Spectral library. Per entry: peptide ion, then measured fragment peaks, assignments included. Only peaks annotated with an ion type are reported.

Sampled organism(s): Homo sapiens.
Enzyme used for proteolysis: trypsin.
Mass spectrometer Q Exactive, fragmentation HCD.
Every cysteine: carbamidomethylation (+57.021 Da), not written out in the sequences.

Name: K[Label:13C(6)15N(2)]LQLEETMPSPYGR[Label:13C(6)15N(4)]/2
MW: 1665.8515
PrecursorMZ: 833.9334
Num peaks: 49
101.071 13 imm(Q)
102.055 17 imm(E)
136.076 10 imm(Y)
185.092 5 internal PS
185.127 17 y1
203.103 5 internal ET-CO
213.086 8 internal ET-H2O
215.139 7 internal LE-CO
222.206 4 a2
224.140 6 y2-H2O
225.123 10 y2-NH3
231.096 7 internal ET
233.128 6 internal PY-CO
241.081 13 internal EE-H2O
242.149 48 y2
243.133 4 internal LE
250.200 14 b2
259.091 9 internal EE
261.122 4 internal PY
353.182 4 internal QLE-H2O
355.235 5 internal LQL
360.248 26 b3-H2O
361.231 7 b3-NH3
371.192 8 internal QLE
378.258 22 b3
463.346 12 a4
473.332 6 b4-H2O
491.342 13 b4
502.264 26 y4
589.293 10 y5
620.386 10 b5
668.331 11 y6-H2O
686.347 100 y6
749.427 5 b6
817.386 27 y7
825.418 9 p-NH3 2+
850.469 6 b7
918.436 45 y8
963.506 4 b8-H2O
981.519 7 b8
1029.471 6 y9-H2O
1047.476 45 y9
1158.508 7 y10-H2O
1176.519 60 y10
1289.602 49 y11
1399.655 7 y12-H2O
1400.643 12 y12-NH3
1417.660 26 y12
1530.740 18 y13
Posterior probability: 99%

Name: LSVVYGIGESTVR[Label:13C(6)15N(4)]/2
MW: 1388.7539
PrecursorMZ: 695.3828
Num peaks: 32
102.055 5 imm(E)
136.075 29 imm(Y)
143.118 5 internal GI-CO
159.112 7 internal SV-CO
169.097 9 internal SV-H2O
171.113 5 internal GI
171.149 22 internal VV-CO
173.128 13 a2
183.112 13 b2-H2O
185.127 22 y1
187.107 12 internal SV
199.144 10 internal VV
201.123 35 b2
235.144 9 internal VY-CO
263.139 9 internal VY
268.165 6 internal SVV-H2O
282.181 79 b3-H2O
284.194 4 y2
286.177 11 internal SVV
300.190 24 b3
320.161 5 internal VYG
371.263 9 a4
399.260 5 b4
472.274 19 y4
601.316 7 y5
658.334 52 y6
771.421 16 y7
810.429 5 y8-H2O
828.443 89 y8
991.506 100 y9
1090.577 36 y10
1189.642 9 y11
Posterior probability: 99%